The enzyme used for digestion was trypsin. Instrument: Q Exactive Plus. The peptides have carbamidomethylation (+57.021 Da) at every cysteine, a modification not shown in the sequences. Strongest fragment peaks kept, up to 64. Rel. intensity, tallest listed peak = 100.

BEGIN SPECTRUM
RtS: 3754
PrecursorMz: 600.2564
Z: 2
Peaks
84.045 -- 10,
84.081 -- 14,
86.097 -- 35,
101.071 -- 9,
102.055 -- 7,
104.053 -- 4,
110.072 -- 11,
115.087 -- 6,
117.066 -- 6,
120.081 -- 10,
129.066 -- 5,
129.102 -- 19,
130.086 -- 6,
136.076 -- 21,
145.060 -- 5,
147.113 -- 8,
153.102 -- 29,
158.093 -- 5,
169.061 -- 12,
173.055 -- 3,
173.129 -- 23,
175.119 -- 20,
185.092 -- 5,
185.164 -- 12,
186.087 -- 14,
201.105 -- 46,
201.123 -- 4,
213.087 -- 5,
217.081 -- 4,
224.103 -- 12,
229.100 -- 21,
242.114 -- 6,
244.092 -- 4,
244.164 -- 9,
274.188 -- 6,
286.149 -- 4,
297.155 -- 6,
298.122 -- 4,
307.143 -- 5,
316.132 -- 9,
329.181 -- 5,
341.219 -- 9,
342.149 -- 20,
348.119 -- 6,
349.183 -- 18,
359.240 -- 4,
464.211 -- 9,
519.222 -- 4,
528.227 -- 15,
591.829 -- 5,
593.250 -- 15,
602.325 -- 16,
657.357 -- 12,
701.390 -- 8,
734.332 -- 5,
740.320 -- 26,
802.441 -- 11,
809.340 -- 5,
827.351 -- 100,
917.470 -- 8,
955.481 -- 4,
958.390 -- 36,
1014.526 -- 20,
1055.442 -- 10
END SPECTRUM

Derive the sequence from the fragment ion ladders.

The precursor is at m/z 600.2564, its charge is 2+, and its neutral mass is 1198.498 Da.

For the y series, read from the C-terminus and start from water plus a proton (19.018):
y1 175.119: +156.101 = R
y3 349.183: +174.064 = perhaps S + S
y4 464.211: +115.028 = D
y5 593.250: +129.039 = E
y6 740.320: +147.070 = F
y7 827.351: +87.031 = S
y8 958.390: +131.039 = M
y9 1055.442: +97.052 = P
Interval from the last y ion to the full peptide (MH+): 144.06 = a gap (could be G + S, in either order)

b fragments, read from the N-terminus, starting with one proton (1.007):
b2 145.060: +144.053 = a gap (could be G + S, in either order)
b3 242.114: +97.054 = P

Sequence with mass gaps: <gap 144.053>PMSFED<gap 174.064>R.

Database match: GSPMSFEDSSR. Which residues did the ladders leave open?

The gap of 144.053 is GS, calculated 144.053.
The gap of 174.064 is SS, calculated 174.064.
Peptide mass: 1198.492 Da (calculated).

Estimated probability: 0.99
Ions assigned:
827.351,y7
958.390,y8
740.320,y6
175.119,y1
349.183,y3
593.250,y5
528.227,y9^2+
224.103,b3-H2O
120.081,F immonium
84.045,E-H2O immonium
1055.442,y9
316.132,int(SPM)
464.211,y4
102.055,E immonium
117.066,a2
242.114,b3
145.060,b2
158.093,y1-NH3
809.340,y7-H2O
104.053,M immonium
519.222,y9-H2O^2+
298.122,int(SPM-H2O)